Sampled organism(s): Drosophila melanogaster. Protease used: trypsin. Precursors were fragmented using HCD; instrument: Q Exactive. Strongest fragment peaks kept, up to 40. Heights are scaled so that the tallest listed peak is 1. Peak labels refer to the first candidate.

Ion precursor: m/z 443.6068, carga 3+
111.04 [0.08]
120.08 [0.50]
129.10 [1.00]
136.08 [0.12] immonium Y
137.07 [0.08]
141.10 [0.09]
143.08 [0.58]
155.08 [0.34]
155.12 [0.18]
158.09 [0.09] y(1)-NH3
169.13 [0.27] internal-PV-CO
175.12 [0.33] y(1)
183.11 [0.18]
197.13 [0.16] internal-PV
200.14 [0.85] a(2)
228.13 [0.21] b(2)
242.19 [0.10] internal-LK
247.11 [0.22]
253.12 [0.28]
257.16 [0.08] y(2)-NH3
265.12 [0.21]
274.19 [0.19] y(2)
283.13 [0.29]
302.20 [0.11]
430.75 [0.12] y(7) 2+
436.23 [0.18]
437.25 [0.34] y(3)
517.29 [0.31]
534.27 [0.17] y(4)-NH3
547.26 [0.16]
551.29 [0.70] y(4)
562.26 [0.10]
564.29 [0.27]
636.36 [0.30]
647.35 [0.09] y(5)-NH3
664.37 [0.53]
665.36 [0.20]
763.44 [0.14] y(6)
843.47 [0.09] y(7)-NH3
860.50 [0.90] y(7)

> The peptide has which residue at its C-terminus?
Arginine, symbol R.

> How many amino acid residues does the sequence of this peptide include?
The peptide has 11 residues.

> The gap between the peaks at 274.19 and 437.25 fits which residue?
gap=163.06; residue=tyrosine (Y); residue mass=163.06

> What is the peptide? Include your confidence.
#1 NLLKPVLNYVR (very strong, 99%)

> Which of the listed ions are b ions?
b2.

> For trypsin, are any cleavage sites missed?
Zero.

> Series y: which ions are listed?
y1, y2, y3, y4, y6 and y7.